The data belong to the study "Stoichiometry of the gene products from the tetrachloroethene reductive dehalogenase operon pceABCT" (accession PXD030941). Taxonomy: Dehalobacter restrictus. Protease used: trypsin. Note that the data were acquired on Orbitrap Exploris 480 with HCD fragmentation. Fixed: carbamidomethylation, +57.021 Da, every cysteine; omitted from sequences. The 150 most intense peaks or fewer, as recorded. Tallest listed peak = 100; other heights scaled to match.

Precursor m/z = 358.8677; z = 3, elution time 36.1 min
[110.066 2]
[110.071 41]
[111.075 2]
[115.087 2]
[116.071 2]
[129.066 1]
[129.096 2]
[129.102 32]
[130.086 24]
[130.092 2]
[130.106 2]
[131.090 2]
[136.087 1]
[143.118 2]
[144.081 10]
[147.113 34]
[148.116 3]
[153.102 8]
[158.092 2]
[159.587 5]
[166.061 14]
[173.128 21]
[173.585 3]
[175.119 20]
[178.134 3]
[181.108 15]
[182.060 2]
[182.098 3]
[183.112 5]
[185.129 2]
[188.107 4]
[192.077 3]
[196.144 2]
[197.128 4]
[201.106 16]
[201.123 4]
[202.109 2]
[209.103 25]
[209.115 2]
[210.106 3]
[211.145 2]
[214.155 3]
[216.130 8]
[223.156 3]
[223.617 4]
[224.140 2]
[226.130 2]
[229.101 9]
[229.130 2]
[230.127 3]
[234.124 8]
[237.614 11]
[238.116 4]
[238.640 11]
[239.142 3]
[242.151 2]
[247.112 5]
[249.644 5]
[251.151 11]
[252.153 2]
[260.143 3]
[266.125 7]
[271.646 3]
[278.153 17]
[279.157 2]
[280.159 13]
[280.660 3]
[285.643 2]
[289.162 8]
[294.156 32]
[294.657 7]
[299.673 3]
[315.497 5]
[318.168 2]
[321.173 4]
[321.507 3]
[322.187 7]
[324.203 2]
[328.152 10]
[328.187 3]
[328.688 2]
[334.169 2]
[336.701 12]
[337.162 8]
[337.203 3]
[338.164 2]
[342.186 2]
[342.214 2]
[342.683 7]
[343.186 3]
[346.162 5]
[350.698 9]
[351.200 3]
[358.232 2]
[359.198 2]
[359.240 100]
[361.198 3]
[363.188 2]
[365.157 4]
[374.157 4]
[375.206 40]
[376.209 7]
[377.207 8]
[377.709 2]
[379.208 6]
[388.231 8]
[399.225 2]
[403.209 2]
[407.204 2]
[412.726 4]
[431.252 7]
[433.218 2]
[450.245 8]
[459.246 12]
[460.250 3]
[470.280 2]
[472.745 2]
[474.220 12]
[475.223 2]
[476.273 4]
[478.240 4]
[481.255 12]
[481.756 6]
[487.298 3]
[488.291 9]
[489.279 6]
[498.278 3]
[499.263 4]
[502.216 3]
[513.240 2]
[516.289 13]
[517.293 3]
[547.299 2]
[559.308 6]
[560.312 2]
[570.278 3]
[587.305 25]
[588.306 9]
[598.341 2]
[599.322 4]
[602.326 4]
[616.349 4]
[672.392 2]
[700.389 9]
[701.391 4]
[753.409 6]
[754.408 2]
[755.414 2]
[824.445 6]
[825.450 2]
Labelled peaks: 147.113 -> y1 +K; 278.153 -> y2 +M; 375.206 -> y3 +P; 188.107 -> y3^2+; 488.291 -> y4 +L; 616.349 -> y5 +Q; 753.409 -> y6 +H; 377.207 -> y6^2+; 824.445 -> y7 +A; 412.726 -> y7^2+; 481.255 -> y8^2+ +H; 321.173 -> y8^3+; 251.151 -> b2 +IH; 322.187 -> b3 +A; 459.246 -> b4 +H; 230.127 -> b4^2+; 587.305 -> b5 +Q; 294.156 -> b5^2+; 700.389 -> b6 +L; 350.698 -> b6^2+; 399.225 -> b7^2+ +P; 129.102 -> y1-18; 130.086 -> y1-17; 260.143 -> y2-18; 470.280 -> y4-18; 599.322 -> y5-17; 472.745 -> y8-17^2+; 570.278 -> b5-17; 285.643 -> b5-17^2+; 342.186 -> b6-17^2+; 223.156 -> a2; 431.252 -> a4; 559.308 -> a5; 672.392 -> a6; 181.108 -> HA-28 internal; 201.106 -> PM-28 internal; 209.103 -> HA internal; 211.145 -> LP internal; 214.155 -> QL-28 internal; 229.101 -> PM internal; 242.151 -> QL internal; 266.125 -> HQ internal; 337.162 -> AHQ internal; 346.162 -> HAH internal; 379.208 -> HQL internal; 450.245 -> AHQL internal; 474.220 -> HAHQ internal; 110.071 -> H immonium; 111.075 -> H immonium iso1; 130.106 -> y1-18 iso1; 131.090 -> y1-17 iso1; 148.116 -> y1 iso1; 202.109 -> PM-28 internal iso1; 210.106 -> HA internal iso1; 252.153 -> b2 iso1; 279.157 -> y2 iso1; 294.657 -> b5^2+ iso1; 321.507 -> y8^3+ iso1; 338.164 -> AHQ internal iso1; 351.200 -> b6^2+ iso1; 376.209 -> y3 iso1; 377.709 -> y6^2+ iso1; 460.250 -> b4 iso1; 475.223 -> HAHQ internal iso1; 481.756 -> y8^2+ iso1; 560.312 -> a5 iso1; 588.306 -> b5 iso1; 701.391 -> b6 iso1; 754.408 -> y6 iso1; 755.414 -> y6 iso2; 825.450 -> y7 iso1
First choice: IHAHQLPMK (confidence 99%)
Chemical formula: C48H79N15O11S
Theoretical neutral mass: 1073.5804 Da
Precursor error: +0.8 ppm
Cleavages seen: 8 of 8
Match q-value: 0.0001
Protein match: Stage 0 sporulation protein (GQ588_00860, A0A857DET4)
Organism: Dehalobacter restrictus
Observed mass: 1073.581 Da
Stretches of unproven order: none